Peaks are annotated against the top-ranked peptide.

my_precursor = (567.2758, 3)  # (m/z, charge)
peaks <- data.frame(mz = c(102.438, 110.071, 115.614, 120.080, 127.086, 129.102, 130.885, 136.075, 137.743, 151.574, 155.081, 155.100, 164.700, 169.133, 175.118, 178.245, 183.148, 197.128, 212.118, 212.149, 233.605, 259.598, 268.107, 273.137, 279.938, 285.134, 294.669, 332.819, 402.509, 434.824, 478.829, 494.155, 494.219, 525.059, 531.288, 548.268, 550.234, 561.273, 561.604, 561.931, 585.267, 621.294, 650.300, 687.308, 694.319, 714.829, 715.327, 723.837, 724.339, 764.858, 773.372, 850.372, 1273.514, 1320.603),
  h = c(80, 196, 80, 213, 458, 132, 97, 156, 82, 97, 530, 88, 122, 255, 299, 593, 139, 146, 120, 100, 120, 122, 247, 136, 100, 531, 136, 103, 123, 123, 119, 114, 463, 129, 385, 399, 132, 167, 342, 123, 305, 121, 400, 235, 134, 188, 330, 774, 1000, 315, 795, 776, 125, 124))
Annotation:
m/z 724.339: y12^2+ 13C
m/z 773.372: y13^2+
m/z 850.372: y7-H2O
m/z 723.837: y12^2+
m/z 155.081: b2
m/z 127.086: a2
m/z 650.300: y11^2+
m/z 548.268: y14^3+
m/z 531.288: y4
m/z 561.604: prec-NH3^3+
m/z 715.327: y12-NH3^2+
m/z 764.858: y13-NH3^2+
m/z 175.118: y1
m/z 169.133: int(PV-CO)
m/z 120.080: imm. F
m/z 714.829: y12-H2O^2+
m/z 561.273: prec-H2O^3+
m/z 197.128: int(PV)
Ranking:
- GPVFANFVLADEINR with a calcium ion in place of two protons (+37.947 Da); the site is not settled (very low)

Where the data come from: The sample analysed here came from Prevotella intermedia ATCC 25611 = DSM 20706. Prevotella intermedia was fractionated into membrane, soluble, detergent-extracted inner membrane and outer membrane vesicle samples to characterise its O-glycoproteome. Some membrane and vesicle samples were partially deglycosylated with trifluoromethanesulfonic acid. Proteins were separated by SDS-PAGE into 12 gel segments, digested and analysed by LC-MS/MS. Sample conditions: strain: ATCC 25611. The protease used was trypsin. Peptides were fragmented with HCD and the spectra were recorded on Orbitrap Fusion Lumos.